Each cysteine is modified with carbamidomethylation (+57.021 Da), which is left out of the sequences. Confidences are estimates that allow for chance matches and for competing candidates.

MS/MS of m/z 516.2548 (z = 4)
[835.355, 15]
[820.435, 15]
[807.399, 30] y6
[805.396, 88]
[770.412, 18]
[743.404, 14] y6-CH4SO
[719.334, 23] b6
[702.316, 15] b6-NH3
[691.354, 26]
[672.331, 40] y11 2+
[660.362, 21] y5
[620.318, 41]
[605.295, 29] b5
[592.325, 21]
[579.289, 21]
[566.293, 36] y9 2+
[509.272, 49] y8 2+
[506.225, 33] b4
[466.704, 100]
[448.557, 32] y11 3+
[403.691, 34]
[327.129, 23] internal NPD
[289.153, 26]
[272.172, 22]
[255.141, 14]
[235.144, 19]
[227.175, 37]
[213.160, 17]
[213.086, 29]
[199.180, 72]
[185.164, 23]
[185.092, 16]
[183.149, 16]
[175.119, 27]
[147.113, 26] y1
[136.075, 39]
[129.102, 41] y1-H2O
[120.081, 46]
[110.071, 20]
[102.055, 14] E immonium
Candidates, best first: {"KTM[+15.9949]EVNPDNPIM[+15.9949]DELRK": 0.99}
Formula: C85H144N24O31S2
Calculated mass: 2060.9871 Da
Precursor mass error: +1.5 ppm
Bond coverage: 8 of 16
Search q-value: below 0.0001
Taxon: Marchantia polymorpha
Stretches of unproven order: K1-E4, P7-D8, P10-I11, D13-R16

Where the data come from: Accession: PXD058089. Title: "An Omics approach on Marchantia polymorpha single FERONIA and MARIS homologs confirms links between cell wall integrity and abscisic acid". This sample is of Marchantia polymorpha origin. Recorded for this sample: run type: fraction series; material: thallus with rhizoids; pooled conditions: Tak-1, Tak-2, Mpfer-1, Mpmri-1; extract: strong cation exchange fractionation; fraction: SCX fraction 8. Digestion of the proteins employed trypsin. Run on Q Exactive Plus, fragmented with HCD.